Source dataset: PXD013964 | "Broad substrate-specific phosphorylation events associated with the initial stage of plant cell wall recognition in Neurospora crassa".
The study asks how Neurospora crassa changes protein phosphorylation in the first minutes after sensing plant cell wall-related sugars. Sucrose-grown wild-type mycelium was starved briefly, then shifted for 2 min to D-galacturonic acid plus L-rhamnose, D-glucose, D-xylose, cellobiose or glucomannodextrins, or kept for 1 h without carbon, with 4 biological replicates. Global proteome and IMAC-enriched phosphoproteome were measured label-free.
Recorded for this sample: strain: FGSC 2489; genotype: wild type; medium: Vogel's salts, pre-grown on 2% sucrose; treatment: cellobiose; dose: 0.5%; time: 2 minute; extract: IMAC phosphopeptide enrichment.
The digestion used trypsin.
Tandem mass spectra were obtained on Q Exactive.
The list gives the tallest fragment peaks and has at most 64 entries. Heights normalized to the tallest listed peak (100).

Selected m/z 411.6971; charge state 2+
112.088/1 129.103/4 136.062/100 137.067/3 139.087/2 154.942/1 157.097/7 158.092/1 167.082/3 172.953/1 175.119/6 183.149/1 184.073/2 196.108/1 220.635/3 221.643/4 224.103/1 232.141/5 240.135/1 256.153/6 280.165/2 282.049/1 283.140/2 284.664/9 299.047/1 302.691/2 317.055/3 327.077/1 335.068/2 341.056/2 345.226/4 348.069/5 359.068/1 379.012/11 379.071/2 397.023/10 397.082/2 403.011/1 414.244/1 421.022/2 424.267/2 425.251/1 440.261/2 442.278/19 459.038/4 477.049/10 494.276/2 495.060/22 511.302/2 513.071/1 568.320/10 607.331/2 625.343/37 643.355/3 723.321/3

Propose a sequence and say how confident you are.
VGGS[Phospho]PLGR, secure, 99%

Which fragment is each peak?
imm(R-17) 112.088
a2 129.103
b2-18 139.087
b2 157.097
y1-17 158.092
y1 175.119
b3-18 196.108
y4^2 221.643
y2 232.141
y5-98^2 256.153
int(GGS[Phospho]) 282.049
b4-98 283.140
y6-98^2 284.664
y3 345.226
y4-18 424.267
y4-17 425.251
y4 442.278
y5-98 511.302
y6-98 568.320
y7-98 625.343
y7 723.321

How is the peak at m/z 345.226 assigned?
The signal at m/z 345.226 is annotated y3: the last 3 residues (LGR), charge 1+.

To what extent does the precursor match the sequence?
The calculated m/z equals 411.6971; accordingly, the error equals 0.0 ppm.

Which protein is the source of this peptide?
VOC domain-containing protein (NCU02429, Q7S3Y0), residues 471 to 478.

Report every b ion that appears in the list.
b2.